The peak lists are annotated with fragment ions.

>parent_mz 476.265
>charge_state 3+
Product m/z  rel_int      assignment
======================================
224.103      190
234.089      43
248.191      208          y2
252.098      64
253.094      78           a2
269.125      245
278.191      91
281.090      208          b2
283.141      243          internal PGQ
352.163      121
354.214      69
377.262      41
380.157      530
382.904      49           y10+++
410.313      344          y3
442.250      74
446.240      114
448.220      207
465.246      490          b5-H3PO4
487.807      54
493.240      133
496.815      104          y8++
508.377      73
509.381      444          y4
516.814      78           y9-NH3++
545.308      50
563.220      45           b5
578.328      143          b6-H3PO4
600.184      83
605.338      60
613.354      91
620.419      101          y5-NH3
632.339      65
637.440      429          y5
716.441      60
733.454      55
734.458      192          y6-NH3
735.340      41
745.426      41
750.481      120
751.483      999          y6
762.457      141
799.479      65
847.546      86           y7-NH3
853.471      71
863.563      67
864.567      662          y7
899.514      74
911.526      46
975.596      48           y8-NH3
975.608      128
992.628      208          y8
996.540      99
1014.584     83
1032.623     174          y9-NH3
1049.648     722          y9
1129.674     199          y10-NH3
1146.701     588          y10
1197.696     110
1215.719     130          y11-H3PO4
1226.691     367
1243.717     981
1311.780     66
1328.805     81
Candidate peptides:
#1 IS[+79.9663]PGQINQVR[+6.0201]PK[+4.0251], probability 99%
Modified residues: phosphorylation on S2, a heavy SILAC label on R10 and a SILAC label on K12; Chemical formula: C52[13C]6H98[2H]4N19O20P; Bonds covered: 9 of 11; Species: Homo sapiens; Order not fixed by the main ion series: I1-S2, P11-K12

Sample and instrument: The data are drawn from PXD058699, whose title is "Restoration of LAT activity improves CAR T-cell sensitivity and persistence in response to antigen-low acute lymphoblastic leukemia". Source organism: Homo sapiens. Digestion of the proteins employed trypsin. The instrument was Q Exactive HF-X. Charge deconvolution was applied to those fragments whose charge was readable.